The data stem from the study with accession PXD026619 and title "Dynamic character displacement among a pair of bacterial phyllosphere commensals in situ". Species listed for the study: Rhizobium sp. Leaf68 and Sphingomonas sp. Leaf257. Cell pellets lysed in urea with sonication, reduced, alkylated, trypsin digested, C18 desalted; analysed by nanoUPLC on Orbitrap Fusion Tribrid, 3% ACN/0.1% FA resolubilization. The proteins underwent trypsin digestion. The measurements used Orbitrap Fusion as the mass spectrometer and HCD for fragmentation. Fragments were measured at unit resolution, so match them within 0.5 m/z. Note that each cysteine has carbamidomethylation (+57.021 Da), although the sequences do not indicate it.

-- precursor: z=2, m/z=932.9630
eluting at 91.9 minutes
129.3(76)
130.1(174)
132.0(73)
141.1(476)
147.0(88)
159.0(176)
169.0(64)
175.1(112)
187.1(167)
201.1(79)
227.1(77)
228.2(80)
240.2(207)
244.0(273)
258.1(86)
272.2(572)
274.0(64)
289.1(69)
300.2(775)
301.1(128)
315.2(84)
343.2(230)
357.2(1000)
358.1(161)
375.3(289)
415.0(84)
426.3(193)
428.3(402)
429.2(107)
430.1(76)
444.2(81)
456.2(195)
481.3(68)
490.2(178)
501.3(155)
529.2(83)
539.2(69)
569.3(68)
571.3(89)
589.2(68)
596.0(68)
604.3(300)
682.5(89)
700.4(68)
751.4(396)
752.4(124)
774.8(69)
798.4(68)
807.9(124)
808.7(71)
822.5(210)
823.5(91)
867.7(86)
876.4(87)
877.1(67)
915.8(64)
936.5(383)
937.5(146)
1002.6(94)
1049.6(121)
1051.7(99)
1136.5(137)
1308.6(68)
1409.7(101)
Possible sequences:
  IWGVTGDSLNAFNDSLR (confidence 99%)
Calculated monoisotopic mass: 1863.9115 Da
Cleavages seen: 14 of 16
Neutral mass: 1863.911 Da
Peak identities: 357.2 b(3) | 300.2 b(2) | 272.2 a(2) | 428.3 a(4) | 751.4 y(6) | 936.5 y(8) | 604.3 y(5) | 375.3 y(3) | 822.5 y(7) | 456.2 b(4) | 490.2 y(4) | 159.0 imm. W | 358.1 b(3) 13C | 937.5 y(8) 13C | 1136.5 y(10) | 752.4 y(6) 13C | 1049.6 y(9) | 175.1 y(1) | 1409.7 y(13) | 823.5 y(7) 13C | 876.4 y(16)^2+ | 867.7 y(16)-18^2+ | 539.2 b(5)-18 | 798.4 b(8)-18 | 1308.6 y(12)